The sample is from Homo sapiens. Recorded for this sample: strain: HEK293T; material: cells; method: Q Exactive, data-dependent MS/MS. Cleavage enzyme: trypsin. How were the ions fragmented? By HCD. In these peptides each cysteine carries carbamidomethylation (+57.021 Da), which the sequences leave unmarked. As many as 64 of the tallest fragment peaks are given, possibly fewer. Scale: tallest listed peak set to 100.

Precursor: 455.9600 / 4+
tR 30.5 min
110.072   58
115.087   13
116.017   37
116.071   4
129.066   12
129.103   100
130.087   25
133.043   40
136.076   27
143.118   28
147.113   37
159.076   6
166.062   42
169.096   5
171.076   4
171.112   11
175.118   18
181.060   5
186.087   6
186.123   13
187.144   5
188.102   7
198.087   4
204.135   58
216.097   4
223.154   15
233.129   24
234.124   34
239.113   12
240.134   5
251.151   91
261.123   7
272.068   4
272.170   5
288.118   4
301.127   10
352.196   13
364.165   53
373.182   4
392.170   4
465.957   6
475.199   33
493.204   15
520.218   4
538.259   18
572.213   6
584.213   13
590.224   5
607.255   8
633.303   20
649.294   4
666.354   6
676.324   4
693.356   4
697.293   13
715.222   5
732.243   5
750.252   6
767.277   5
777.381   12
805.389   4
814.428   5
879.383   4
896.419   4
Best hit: IHTGEKPYQCNECGK
Confidence: more likely than not
Next best: IHTGEKPYQCNQ(deam)CGK (less likely)
More than one peptide fits the precursor and some of the fragments.
Precursor neutral mass: 1819.811 Da
Peak labels for the leading candidate: y1 147.113, y2 204.135, y3 364.165, y4 493.204, y5 607.255, y6 767.277, b2 251.151, b3 352.196, b5 538.259, b6 666.354, y1-H2O 129.103, y1-NH3 130.087, y2-H2O 186.123, y4-H2O 475.199, y5-NH3 590.224, y6-NH3 750.252, a2 223.154, internal TG 159.076, internal PY-CO 233.129, internal HT 239.113, internal PY 261.123, internal TGE 288.118, imm(H) 110.072, imm(C(cam)) 133.043, imm(Y) 136.076